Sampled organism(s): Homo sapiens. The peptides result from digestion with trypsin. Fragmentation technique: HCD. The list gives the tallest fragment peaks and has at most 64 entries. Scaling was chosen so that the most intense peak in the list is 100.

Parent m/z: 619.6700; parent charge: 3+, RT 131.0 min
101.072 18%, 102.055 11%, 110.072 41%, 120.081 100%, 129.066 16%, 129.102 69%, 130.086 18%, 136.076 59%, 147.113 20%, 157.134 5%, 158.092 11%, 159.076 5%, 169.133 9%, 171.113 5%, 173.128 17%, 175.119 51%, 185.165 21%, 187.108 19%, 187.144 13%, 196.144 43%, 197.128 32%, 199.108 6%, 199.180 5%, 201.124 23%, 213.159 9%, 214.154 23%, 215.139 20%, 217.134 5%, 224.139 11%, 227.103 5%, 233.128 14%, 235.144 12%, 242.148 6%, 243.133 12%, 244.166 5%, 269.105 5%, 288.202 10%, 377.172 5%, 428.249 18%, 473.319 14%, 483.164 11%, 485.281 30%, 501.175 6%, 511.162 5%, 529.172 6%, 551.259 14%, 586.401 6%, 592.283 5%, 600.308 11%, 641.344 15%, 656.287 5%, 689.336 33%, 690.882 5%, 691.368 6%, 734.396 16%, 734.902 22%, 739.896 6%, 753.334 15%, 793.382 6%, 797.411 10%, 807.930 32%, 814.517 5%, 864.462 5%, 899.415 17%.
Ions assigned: 120.081 = F immonium, 175.119 = y1, 807.930 = y14(2+), 485.281 = y4, 214.154 = a2, 734.902 = y13(2+) 13C, 101.072 = a1, 899.415 = y8, 734.396 = y13(2+), 641.344 = y11(2+), 224.139 = b2-H2O, 600.308 = y5, 158.092 = y1-NH3, 242.148 = b2, 690.882 = y12(2+), 864.462 = y15(2+)
Top candidate: QIFSVILRPSDDNPVR isolated at M+1 [fairly confident, 85%]
Modifications: none; Theoretical neutral mass: 1854.9952 Da; Bond coverage: 9 of 15